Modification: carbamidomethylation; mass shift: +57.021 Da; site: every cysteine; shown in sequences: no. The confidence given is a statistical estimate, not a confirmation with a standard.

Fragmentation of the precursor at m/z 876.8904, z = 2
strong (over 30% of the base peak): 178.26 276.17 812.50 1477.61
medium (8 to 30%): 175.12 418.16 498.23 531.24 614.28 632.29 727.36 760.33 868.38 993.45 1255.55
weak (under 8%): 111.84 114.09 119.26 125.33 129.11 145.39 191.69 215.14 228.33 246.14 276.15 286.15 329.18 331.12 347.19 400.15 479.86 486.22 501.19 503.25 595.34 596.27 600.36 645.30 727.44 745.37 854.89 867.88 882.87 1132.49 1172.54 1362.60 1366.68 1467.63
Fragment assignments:
mz,ion
175.12,y1
276.17,y2
286.15,b2
498.23,b4
645.30,b5
760.33,b6
867.88,p-H2O++
868.38,p-NH3++
993.45,y9
1132.49,b10
1255.55,y11
1362.60,b12
1467.63,y13
1477.61,b13
Top candidate: REPDFDDGSLTEN[Deamidated]TR - high, 99%
Elemental formula: C71H109N21O31 | Theoretical neutral mass: 1751.7598 Da | Error: +3.7 ppm | Explained intensity: 38% | Organism: Rhizobium etli | Measured neutral mass: 1751.766 Da | Residues the ladder does not order: R1-E2, P3-D4, D7-L10, T11-E12

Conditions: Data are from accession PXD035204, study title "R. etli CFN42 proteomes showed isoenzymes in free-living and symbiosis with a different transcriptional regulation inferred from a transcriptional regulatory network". The sample derives from Rhizobium etli CFN 42. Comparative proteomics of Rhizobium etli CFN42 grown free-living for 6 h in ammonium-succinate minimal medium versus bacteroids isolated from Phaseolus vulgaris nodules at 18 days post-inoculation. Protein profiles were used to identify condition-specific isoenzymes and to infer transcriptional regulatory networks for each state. Sample conditions: strain: CFN42; material: bacteroids from root nodules; setting: symbiosis with Phaseolus vulgaris; time: 18 days post-inoculation. enzyme=trypsin. Data were collected with HCD fragmentation on LTQ.